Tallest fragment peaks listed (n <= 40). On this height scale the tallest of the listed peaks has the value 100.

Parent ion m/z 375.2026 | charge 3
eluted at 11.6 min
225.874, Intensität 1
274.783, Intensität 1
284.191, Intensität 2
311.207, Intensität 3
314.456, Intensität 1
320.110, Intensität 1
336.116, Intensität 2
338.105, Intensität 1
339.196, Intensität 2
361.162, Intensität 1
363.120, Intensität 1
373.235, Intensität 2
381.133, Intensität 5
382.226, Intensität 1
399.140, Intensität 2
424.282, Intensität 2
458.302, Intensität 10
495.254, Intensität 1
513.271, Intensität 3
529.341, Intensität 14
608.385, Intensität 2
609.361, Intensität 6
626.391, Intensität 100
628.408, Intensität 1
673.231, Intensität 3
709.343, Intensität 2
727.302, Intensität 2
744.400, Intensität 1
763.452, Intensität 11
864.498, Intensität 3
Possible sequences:
- VC(cam)THPAGLIR (0.99)
Calculated monoisotopic mass: 1122.5968 Da; Error: -9.6 ppm; Bonds covered: 5 of 9; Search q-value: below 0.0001; Protein's organism: Periconia digitata; Precursor neutral mass: 1122.586 Da; Order taken from the database: V1-C2, G7-R10
Fragment assignments: 381.133 int(C(cam)TH-H2O); 382.226 y7^2; 399.140 int(C(cam)TH); 458.302 y4; 529.341 y5; 609.361 y6-NH3; 626.391 y6; 763.452 y7; 864.498 y8

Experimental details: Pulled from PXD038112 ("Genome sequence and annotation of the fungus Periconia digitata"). The sample material stems from Periconia digitata. Conditions of this sample: strain: Y3 (CNCM I-4278); material: mycelium. Digestion: trypsin. Spectra were acquired on timsTOF Pro.